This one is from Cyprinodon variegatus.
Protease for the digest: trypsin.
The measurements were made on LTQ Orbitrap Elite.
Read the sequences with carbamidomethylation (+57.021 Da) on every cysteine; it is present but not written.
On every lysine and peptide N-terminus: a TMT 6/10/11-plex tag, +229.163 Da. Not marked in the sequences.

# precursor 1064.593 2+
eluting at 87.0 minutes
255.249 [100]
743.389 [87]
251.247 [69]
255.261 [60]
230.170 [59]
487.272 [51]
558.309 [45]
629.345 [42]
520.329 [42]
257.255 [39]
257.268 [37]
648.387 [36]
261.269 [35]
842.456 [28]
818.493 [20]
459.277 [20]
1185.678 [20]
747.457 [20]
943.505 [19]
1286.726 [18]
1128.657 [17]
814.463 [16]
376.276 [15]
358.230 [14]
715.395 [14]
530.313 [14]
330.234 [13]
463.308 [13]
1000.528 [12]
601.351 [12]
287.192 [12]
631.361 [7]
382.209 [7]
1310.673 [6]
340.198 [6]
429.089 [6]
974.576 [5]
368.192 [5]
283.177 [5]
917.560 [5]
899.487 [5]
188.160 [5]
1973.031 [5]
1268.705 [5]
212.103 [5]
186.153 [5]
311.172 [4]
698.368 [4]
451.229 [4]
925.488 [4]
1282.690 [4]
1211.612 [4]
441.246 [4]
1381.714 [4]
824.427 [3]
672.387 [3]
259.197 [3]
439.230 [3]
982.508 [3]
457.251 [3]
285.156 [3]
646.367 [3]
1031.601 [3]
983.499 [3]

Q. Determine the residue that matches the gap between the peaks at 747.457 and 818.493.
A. They sit 71.036 apart, and that matches alanine (A) (residue mass 71.037).

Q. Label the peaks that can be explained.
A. 212.103 (internal GPG); 230.170 (intact tag); 259.197 (a1); 285.156 (internal ANV); 287.192 (b1); 311.172 (internal PGGV); 330.234 (a2); 358.230 (b2); 376.276 (y1); 382.209 (internal PGGVA); 459.277 (a3); 463.308 (y2); 487.272 (b3); 520.329 (y3); 530.313 (a4); 558.309 (b4); 601.351 (a5); 629.345 (b5); 631.361 (y4-NH3); 648.387 (y4); 715.395 (a6); 743.389 (b6); 747.457 (y5); 814.463 (a7); 818.493 (y6); 842.456 (b7); 917.560 (y7); 925.488 (b8-H2O); 943.505 (b8); 974.576 (y8); 982.508 (b9-H2O); 983.499 (b9-NH3); 1000.528 (b9); 1031.601 (y9); 1128.657 (y10); 1185.678 (y11); 1211.612 (b12); 1268.705 (y12-H2O); 1286.726 (y12)

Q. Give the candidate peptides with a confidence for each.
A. GAEAANVTGPGGVAVQGSK - firm, 99%